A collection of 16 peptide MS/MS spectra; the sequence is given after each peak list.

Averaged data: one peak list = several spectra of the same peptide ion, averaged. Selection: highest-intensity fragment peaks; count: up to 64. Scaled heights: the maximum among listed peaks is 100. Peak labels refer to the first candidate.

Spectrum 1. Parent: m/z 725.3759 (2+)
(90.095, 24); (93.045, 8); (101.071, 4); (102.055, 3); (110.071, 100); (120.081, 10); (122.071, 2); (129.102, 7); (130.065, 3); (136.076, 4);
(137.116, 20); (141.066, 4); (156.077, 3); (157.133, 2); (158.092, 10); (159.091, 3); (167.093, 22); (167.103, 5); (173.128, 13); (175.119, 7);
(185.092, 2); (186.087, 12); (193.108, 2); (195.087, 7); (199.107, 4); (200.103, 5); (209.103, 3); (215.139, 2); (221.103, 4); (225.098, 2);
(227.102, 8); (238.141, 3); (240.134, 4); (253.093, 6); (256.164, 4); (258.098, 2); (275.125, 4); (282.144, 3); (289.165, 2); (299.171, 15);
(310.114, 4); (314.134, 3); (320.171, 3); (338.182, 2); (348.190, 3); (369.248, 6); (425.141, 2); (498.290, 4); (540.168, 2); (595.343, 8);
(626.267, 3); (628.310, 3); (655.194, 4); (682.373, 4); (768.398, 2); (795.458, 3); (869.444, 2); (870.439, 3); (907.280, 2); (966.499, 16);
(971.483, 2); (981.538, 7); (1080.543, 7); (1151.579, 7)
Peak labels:
136.076 → imm Y
158.092 → a2
175.119 → y1
186.087 → b2
282.144 → b3-17
299.171 → b3
768.398 → y6
869.444 → y7
966.499 → y8
1080.543 → y9
1151.579 → y10
Shortlist:
  NALANPTTNSYKR - 0.99
Share of listed intensity explained: 19%
Residues whose order the peaks leave open: N1-A2, T8-K12

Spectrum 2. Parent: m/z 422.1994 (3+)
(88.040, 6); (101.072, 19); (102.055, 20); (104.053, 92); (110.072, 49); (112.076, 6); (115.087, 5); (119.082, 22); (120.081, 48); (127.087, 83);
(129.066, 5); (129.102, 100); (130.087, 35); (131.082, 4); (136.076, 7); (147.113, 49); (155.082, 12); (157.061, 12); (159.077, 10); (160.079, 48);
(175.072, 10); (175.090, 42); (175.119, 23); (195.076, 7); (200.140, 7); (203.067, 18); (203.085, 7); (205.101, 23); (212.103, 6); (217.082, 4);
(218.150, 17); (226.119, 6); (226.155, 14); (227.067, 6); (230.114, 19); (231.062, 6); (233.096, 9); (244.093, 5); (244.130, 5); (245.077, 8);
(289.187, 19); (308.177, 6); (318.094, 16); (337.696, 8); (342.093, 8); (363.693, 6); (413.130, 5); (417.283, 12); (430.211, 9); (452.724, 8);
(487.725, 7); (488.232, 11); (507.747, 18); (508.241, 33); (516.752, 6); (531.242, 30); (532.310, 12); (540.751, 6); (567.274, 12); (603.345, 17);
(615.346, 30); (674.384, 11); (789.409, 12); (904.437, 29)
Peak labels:
88.040 → imm D
101.072 → imm Q
104.053 → imm M
129.102 → y1-18
130.087 → y1-17
147.113 → y1
200.140 → y2-18
205.101 → a2
218.150 → y2
233.096 → b2
289.187 → y3
337.696 → y7(2+)
417.283 → y4
452.724 → y9(2+)
507.747 → y10-18(2+)
508.241 → y10-17(2+)
516.752 → y10(2+)
532.310 → y5
567.274 → y11(2+)
603.345 → y6
674.384 → y7
789.409 → y8
904.437 → y9
Shortlist:
  MTQDDAADKAAK - 0.99
Share of listed intensity explained: 46%
Residues whose order the peaks leave open: none

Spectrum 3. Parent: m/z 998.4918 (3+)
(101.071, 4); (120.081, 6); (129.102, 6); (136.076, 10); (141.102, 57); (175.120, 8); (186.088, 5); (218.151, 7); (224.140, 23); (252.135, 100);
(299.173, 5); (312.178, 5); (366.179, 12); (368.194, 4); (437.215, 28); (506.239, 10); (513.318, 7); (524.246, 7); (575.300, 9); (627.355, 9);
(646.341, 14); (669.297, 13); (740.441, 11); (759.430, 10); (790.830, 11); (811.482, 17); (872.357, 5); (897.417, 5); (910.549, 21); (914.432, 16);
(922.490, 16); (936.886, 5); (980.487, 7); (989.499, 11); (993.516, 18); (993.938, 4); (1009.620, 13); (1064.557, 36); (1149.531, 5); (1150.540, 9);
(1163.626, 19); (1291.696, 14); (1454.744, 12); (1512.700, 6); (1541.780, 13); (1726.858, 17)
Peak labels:
101.071 → imm Q
120.081 → imm F
136.076 → imm Y
175.120 → y1
513.318 → y5
627.355 → y6
740.441 → y7
790.830 → b14(2+)
811.482 → y8
872.357 → b15(2+)
910.549 → y9
1009.620 → y10
Shortlist:
  M[+15.9949]SM[+15.9949]AQTAHSQFEQAYQLVVAINGPLAR - 0.90
Share of listed intensity explained: 19%
Residues whose order the peaks leave open: M1-A14, Q16-L17, G23-A26

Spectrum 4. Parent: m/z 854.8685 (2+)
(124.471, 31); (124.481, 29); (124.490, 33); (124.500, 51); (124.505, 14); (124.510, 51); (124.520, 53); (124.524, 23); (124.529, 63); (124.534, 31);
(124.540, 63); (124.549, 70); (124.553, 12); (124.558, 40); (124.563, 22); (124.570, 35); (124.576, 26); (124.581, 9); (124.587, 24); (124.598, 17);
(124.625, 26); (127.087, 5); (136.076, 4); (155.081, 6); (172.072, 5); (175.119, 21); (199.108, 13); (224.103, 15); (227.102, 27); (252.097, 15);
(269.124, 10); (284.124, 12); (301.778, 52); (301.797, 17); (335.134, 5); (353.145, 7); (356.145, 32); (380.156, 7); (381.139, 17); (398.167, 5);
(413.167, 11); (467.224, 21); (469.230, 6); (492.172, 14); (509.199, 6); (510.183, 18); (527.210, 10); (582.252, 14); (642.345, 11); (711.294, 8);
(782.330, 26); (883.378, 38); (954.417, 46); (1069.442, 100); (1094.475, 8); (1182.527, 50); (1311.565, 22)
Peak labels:
136.076 → imm Y
172.072 → b2
175.119 → y1
252.097 → b3-17
269.124 → b3
284.124 → int. GPE
356.145 → int. PEE
380.156 → b4-18
381.139 → b4-17
398.167 → b4
413.167 → int. GPEE
467.224 → y3
469.230 → int. PEEI
509.199 → b5-18
510.183 → b5-17
527.210 → b5
582.252 → y4
711.294 → y5
782.330 → y6
883.378 → y7
954.417 → y8
1069.442 → y9
1182.527 → y10
1311.565 → y11
Shortlist:
  NGPEEIDATAEDYER - 0.99
Share of listed intensity explained: 36%
Residues whose order the peaks leave open: N1-G2, Y13-E14

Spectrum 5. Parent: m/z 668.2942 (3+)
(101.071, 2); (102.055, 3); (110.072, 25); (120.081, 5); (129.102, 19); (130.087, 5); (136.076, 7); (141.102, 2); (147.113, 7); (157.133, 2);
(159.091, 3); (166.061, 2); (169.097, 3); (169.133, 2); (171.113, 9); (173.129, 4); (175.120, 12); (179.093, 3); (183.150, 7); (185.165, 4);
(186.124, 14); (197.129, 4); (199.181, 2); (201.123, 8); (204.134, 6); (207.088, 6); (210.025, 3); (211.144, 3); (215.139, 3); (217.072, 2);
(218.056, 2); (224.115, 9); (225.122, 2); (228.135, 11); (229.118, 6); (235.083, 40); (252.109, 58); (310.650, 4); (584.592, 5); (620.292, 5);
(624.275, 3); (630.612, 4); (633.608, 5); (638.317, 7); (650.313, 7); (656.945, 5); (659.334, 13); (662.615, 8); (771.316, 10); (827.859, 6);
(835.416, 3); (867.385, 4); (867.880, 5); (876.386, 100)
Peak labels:
102.055 → imm E
110.072 → imm H
159.091 → imm W
173.129 → int. VT-28
175.120 → y1
183.150 → int. PI-28
201.123 → int. VT
211.144 → int. PI
224.115 → a2
225.122 → a2+i
235.083 → b2-17
252.109 → b2
310.650 → y4(2+)
584.592 → y13(3+)
620.292 → y4
662.615 → precursor-17(3+)
771.316 → y11(2+)
827.859 → y12(2+)
867.385 → y13-18(2+)
867.880 → y13-17(2+)
876.386 → y13(2+)
Shortlist:
  NHPIC[+57.0215]VTEWMDEC[+57.0215]RR - 0.90
Share of listed intensity explained: 64%
Residues whose order the peaks leave open: N1-H2, C5-D11, E12-R14

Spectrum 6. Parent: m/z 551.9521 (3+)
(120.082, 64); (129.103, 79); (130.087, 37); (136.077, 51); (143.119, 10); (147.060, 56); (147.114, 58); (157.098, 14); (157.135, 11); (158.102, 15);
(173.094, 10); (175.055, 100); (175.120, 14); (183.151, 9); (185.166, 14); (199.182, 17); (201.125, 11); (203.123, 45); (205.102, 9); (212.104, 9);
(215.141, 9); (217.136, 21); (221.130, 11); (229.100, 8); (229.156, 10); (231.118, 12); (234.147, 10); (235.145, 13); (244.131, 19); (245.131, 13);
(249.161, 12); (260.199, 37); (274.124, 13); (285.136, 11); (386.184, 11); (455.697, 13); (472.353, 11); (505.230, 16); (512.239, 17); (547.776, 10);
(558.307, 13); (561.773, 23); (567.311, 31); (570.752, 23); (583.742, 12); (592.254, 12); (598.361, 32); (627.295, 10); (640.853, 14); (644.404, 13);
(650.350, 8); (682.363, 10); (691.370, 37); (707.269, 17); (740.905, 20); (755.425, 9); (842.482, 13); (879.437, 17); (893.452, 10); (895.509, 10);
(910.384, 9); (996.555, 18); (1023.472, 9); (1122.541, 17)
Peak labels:
120.082 → imm F
129.103 → y1-18
130.087 → y1-17
147.114 → y1
245.131 → a2
260.199 → y2
386.184 → int. TFH
472.353 → y4
558.307 → y10-18(2+)
567.311 → y10(2+)
644.404 → y6
682.363 → y12-18(2+)
691.370 → y12(2+)
740.905 → y13(2+)
895.509 → y8
996.555 → y9
Shortlist:
  [+42.0106]-MVTFHTNHGDIVIK - 0.99
Share of listed intensity explained: 36%
Residues whose order the peaks leave open: T3-F4, N7-H8, G9-D10, I11-V12

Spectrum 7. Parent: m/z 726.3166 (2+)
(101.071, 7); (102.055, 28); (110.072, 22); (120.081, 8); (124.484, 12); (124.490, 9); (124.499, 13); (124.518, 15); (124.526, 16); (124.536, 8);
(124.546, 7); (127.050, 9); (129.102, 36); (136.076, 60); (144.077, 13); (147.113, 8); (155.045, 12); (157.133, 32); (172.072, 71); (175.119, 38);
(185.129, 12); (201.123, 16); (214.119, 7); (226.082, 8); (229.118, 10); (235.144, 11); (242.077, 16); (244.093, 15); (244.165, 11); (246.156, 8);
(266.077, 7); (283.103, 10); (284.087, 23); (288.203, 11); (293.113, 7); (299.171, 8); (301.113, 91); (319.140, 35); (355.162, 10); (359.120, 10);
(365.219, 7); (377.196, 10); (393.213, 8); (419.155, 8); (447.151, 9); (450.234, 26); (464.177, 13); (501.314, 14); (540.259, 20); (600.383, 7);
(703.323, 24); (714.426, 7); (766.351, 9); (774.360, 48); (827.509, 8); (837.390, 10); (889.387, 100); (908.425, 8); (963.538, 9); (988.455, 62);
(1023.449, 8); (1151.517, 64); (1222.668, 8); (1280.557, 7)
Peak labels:
102.055 → imm E
136.076 → imm Y
144.077 → a2
155.045 → b2-17
172.072 → b2
175.119 → y1
246.156 → y2
283.103 → b3-18
284.087 → b3-17
293.113 → int. EY
301.113 → b3
377.196 → y3
447.151 → b4-17
464.177 → b4
540.259 → y4
703.323 → y5
774.360 → y6
889.387 → y7
988.455 → y8
1151.517 → y9
1280.557 → y10
Shortlist:
  NGEYVDAYYMAR - 0.99
Share of listed intensity explained: 58%
Residues whose order the peaks leave open: N1-G2

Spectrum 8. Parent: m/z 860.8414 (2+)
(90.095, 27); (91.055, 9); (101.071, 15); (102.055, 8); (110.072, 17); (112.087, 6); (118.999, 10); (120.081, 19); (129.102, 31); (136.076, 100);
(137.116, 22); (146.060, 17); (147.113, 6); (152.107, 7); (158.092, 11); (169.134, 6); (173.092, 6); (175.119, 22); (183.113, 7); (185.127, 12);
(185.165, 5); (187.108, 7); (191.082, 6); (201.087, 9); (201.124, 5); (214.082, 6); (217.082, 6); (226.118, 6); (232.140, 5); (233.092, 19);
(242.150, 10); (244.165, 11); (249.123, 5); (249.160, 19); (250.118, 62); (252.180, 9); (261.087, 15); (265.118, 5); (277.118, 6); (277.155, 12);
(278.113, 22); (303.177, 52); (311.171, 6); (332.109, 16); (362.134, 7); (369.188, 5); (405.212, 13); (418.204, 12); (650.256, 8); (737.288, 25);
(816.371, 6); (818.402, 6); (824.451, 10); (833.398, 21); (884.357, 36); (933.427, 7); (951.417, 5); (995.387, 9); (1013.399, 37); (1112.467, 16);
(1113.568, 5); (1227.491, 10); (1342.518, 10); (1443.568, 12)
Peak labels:
102.055 → imm E
112.087 → imm R-17
120.081 → imm F
136.076 → imm Y
158.092 → y1-17
175.119 → y1
217.082 → int. TD
232.140 → y2
249.123 → int. EF-28
250.118 → a2
261.087 → b2-17
265.118 → int. YT
277.118 → int. EF
278.113 → b2
303.177 → y3
332.109 → int. TDD
362.134 → b3-17
418.204 → y4
650.256 → y6
737.288 → y7
884.357 → y8
995.387 → y9-18
1013.399 → y9
1112.467 → y10
1227.491 → y11
1342.518 → y12
1443.568 → y13
Shortlist:
  NYTDDVEFSCEDAGR - 0.99
Share of listed intensity explained: 57%
Residues whose order the peaks leave open: N1-Y2, C10-E11

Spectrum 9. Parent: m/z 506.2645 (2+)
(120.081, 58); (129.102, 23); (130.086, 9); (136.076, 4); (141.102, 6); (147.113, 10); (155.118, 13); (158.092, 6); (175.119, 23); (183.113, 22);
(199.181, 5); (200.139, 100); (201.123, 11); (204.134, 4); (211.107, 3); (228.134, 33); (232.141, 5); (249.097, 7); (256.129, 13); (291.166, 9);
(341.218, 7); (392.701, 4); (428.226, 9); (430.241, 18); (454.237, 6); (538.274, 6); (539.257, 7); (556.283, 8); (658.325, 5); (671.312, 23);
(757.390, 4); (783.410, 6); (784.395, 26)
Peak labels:
129.102 → y1-18
130.086 → y1-17
147.113 → y1
200.139 → a2
204.134 → y2
211.107 → b2-17
228.134 → b2
291.166 → y3
341.218 → b3
392.701 → y7(2+)
428.226 → y4
538.274 → y5-18
539.257 → y5-17
556.283 → y5
671.312 → y6
784.395 → y7
Shortlist:
  NLIDQHSGK - 0.99
Share of listed intensity explained: 57%
Residues whose order the peaks leave open: N1-L2

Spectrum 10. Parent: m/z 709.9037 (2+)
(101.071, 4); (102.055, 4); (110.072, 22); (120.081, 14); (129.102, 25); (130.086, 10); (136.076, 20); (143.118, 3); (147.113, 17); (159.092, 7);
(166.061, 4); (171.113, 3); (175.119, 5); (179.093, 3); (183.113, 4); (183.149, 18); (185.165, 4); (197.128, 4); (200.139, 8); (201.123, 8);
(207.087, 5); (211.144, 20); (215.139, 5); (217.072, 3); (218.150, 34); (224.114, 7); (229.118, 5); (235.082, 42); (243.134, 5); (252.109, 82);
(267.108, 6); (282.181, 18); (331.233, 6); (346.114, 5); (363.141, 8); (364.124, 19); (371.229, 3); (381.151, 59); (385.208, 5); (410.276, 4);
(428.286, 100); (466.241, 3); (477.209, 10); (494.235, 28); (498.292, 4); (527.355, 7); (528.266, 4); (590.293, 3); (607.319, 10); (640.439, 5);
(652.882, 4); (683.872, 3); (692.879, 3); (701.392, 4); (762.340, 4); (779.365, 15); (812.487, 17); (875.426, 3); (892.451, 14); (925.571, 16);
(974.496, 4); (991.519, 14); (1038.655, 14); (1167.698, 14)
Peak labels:
102.055 → imm E
110.072 → imm H
129.102 → y1-18
130.086 → y1-17
143.118 → int. IG-28
147.113 → y1
171.113 → int. IG
183.149 → int. PL-28
197.128 → int. VP
200.139 → y2-18
201.123 → y2-17
211.144 → int. PL
215.139 → int. EI-28
218.150 → y2
224.114 → a2
229.118 → int. DI
235.082 → b2-17
243.134 → int. EI
252.109 → b2
267.108 → int. HE
282.181 → int. PLA
331.233 → y3
363.141 → b3-18
364.124 → b3-17
381.151 → b3
385.208 → int. GDIV
410.276 → y4-18
428.286 → y4
466.241 → a4
477.209 → b4-17
494.235 → b4
527.355 → y5
590.293 → b5-17
607.319 → b5
640.439 → y6
652.882 → y12(2+)
701.392 → precursor-17(2+)
762.340 → b7-17
779.365 → b7
812.487 → y8
875.426 → b8-17
892.451 → b8
925.571 → y9
974.496 → b9-17
991.519 → b9
1038.655 → y10
1167.698 → y11
Shortlist:
  NHEIIGDIVPLAK - 0.99
Share of listed intensity explained: 88%
Residues whose order the peaks leave open: G6-D7

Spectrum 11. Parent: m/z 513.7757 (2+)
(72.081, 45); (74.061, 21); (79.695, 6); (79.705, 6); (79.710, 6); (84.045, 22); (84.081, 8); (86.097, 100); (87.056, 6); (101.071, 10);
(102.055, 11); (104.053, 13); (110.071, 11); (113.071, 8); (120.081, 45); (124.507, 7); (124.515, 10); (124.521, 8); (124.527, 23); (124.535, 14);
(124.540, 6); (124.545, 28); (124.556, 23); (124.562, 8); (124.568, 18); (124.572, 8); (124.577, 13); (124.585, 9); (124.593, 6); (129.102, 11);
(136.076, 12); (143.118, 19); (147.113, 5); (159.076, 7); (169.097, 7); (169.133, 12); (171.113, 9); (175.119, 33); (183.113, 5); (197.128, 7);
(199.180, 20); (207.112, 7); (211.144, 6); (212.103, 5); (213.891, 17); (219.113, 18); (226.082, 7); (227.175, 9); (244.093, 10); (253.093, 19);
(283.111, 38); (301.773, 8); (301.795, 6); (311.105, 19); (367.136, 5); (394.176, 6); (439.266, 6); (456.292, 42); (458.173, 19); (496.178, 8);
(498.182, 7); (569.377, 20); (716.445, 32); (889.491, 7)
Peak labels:
86.097 → imm L/I
104.053 → imm M
120.081 → imm F
136.076 → imm Y
175.119 → y1
283.111 → a2
311.105 → b2
394.176 → b3-64
439.266 → y4-17
456.292 → y4
458.173 → b3
569.377 → y5
716.445 → y6
Shortlist:
  M[+15.9949]YFLPAIR - 0.99
Share of listed intensity explained: 40%
Residues whose order the peaks leave open: M1-Y2, P5-I7

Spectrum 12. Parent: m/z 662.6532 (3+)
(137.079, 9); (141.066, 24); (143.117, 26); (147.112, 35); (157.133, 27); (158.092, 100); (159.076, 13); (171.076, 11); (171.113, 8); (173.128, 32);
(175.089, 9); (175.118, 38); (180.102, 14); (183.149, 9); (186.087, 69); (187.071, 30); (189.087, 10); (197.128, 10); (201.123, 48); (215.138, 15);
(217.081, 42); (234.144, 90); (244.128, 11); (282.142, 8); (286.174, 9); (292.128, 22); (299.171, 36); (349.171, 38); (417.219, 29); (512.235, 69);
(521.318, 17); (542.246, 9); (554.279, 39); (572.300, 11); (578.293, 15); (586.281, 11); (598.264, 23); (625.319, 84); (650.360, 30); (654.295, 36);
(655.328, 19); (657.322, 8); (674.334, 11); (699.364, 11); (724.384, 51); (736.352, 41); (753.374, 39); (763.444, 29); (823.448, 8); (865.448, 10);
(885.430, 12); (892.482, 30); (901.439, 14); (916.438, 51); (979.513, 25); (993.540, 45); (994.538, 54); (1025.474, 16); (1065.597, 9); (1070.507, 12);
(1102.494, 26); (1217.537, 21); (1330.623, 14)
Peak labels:
147.112 → y1
158.092 → a2
159.076 → int. GE-28
175.089 → y3(2+)
186.087 → b2
187.071 → int. GE
234.144 → y2
244.128 → int. DK
282.142 → b3-17
292.128 → int. YQ
299.171 → b3
349.171 → y3
512.235 → y4
625.319 → y5
736.352 → y6-17
753.374 → y6
916.438 → y7
1070.507 → b10
1102.494 → y9
1217.537 → y10
1330.623 → y11
Shortlist:
  NAIDKNLDGEYQLYDSK - 0.99
Share of listed intensity explained: 47%
Residues whose order the peaks leave open: N1-A2, D4-N6, G9-E10

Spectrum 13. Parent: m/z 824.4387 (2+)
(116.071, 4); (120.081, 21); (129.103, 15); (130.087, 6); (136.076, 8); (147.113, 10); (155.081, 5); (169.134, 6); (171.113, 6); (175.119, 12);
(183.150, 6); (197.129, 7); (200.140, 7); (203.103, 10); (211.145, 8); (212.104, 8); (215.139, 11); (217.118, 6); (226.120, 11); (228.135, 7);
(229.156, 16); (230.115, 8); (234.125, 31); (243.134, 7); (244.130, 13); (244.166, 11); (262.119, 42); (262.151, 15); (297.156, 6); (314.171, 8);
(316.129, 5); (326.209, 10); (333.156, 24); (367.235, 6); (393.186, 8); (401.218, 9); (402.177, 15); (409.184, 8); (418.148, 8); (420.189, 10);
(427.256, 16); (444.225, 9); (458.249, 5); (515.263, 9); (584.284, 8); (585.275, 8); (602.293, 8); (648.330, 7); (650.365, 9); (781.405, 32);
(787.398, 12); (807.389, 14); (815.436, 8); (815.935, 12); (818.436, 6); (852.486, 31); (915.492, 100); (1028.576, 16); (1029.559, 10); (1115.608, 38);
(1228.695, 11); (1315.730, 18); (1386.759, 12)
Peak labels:
120.081 → imm F
129.103 → y1-18
130.087 → y1-17
147.113 → y1
155.081 → int. PG
171.113 → int. GL
183.150 → int. LP-28
211.145 → int. LP
234.125 → a2
262.119 → b2
316.129 → b3-17
333.156 → b3
402.177 → b4-18
420.189 → b4
458.249 → y8(2+)
515.263 → b5-18
602.293 → b6-18
648.330 → y5
815.436 → precursor-18(2+)
815.935 → precursor-18(2+)+i
818.436 → y7
915.492 → y8
1028.576 → y9
1115.608 → y10
1228.695 → y11
1315.730 → y12
1386.759 → y13
Shortlist:
  NFASLSLPGLSEERK - 0.99
Share of listed intensity explained: 54%
Residues whose order the peaks leave open: N1-F2, G9-L10, S11-R14

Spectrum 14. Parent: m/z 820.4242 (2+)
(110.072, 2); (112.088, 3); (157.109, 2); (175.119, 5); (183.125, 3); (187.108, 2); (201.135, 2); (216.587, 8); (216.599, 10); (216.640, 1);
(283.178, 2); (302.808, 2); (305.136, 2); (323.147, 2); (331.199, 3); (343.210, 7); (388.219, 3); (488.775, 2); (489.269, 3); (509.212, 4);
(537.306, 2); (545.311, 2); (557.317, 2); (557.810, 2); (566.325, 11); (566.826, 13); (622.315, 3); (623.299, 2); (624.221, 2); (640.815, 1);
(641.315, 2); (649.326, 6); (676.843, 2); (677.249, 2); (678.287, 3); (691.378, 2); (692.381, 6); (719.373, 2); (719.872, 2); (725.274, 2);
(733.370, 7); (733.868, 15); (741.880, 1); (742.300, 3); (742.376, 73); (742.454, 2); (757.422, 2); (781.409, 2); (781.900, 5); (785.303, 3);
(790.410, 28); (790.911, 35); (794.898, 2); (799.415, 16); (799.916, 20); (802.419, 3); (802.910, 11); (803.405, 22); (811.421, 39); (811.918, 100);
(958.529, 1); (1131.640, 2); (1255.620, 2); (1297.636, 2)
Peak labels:
110.072 → imm H
112.088 → imm R-17
157.109 → y1-18
175.119 → y1
305.136 → b3-18
323.147 → b3
343.210 → y3
509.212 → b5
557.317 → y9-18(2+)
557.810 → y9-17(2+)
566.325 → y9(2+)
566.826 → y9(2+)+i
640.815 → b11-17(2+)
641.315 → b11-17(2+)+i
649.326 → b11(2+)
719.373 → y12-17(2+)
719.872 → y12-17(2+)+i
733.370 → b13(2+)
811.421 → precursor-18(2+)
811.918 → precursor-17(2+)
1131.640 → y9
1297.636 → b11
Shortlist:
  NAHADREIAYRPAR - 0.90
Share of listed intensity explained: 41%
Residues whose order the peaks leave open: N1-H3, A4-D5, R6-R11, P12-A13

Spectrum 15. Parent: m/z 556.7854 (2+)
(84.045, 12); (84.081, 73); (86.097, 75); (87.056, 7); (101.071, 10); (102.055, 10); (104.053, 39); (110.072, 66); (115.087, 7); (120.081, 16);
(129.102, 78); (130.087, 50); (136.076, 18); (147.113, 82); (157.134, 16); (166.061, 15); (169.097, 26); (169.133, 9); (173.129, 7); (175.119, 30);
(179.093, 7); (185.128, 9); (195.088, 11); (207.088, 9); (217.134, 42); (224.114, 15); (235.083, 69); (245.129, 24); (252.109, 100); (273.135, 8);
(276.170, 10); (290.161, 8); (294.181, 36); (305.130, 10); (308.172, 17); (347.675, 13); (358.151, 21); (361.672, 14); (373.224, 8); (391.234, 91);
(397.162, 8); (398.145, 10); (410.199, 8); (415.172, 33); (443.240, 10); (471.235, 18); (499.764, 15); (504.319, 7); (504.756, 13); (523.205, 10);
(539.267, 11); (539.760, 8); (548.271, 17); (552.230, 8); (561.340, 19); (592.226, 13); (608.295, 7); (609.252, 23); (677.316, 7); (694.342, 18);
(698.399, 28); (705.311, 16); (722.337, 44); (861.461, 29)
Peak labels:
84.081 → imm K-17
86.097 → imm L/I
87.056 → a1
110.072 → imm H
120.081 → imm F
129.102 → y1-18
130.087 → y1-17
136.076 → imm Y
147.113 → y1
195.088 → int. HG
217.134 → int. PF-28
224.114 → a2
235.083 → b2-17
245.129 → int. PF
252.109 → b2
276.170 → y2-18
294.181 → y2
305.130 → b5(2+)
308.172 → int. HGL
358.151 → int. YHG
361.672 → b6(2+)
373.224 → y3-18
391.234 → y3
397.162 → b3-18
398.145 → b3-17
410.199 → b7(2+)
415.172 → b3
471.235 → int. YHGL
499.764 → y8(2+)
504.319 → y4
548.271 → precursor-17(2+)
552.230 → b4
561.340 → y5
592.226 → b5-17
609.252 → b5
694.342 → a6
698.399 → y6
705.311 → b6-17
722.337 → b6
861.461 → y7
Shortlist:
  NHYHGLPFK - 0.99
Share of listed intensity explained: 81%
Residues whose order the peaks leave open: none

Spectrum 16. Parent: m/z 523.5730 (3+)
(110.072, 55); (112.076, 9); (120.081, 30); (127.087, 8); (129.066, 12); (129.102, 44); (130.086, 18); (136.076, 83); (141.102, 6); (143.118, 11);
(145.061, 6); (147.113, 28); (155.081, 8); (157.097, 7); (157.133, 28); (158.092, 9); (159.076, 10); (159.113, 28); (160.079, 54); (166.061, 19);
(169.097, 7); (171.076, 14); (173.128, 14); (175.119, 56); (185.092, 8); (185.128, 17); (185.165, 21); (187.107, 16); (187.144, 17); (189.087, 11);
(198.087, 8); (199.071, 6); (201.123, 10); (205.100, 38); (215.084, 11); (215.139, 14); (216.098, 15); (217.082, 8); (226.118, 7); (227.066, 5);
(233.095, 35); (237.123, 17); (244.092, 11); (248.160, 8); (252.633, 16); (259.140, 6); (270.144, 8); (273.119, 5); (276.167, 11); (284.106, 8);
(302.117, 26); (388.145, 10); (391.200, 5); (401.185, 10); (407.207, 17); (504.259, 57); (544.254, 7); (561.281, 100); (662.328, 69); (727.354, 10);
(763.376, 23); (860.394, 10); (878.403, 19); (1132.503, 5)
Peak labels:
127.087 → int. GP-28
129.102 → int. VG-28
145.061 → int. GS
155.081 → int. GP
157.097 → int. VG
158.092 → y1-17
159.076 → int. TG
159.113 → int. SV-28
169.097 → int. SV-18
171.076 → int. TS-18
175.119 → y1
187.107 → int. SV
189.087 → int. TS
198.087 → int. SQ-18
199.071 → int. DT-18
205.100 → a2
215.084 → b2-18
216.098 → int. SQ
217.082 → int. DT
233.095 → b2
244.092 → int. QD
252.633 → y4(2+)
259.140 → y2-17
273.119 → int. GSQ
276.167 → y2
302.117 → b3-18
388.145 → int. GSQD
401.185 → b4-18
407.207 → y3
504.259 → y4
544.254 → y5-17
561.281 → y5
662.328 → y6
763.376 → y7
860.394 → y8-18
878.403 → y8
1132.503 → y11-18
Shortlist:
  MTSVGSQDTTGPMTR - 0.99
Share of listed intensity explained: 59%
Residues whose order the peaks leave open: M1-T2, S3-Q7

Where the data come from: The sample analysed here came from Escherichia coli. The spectra were recorded with HCD fragmentation.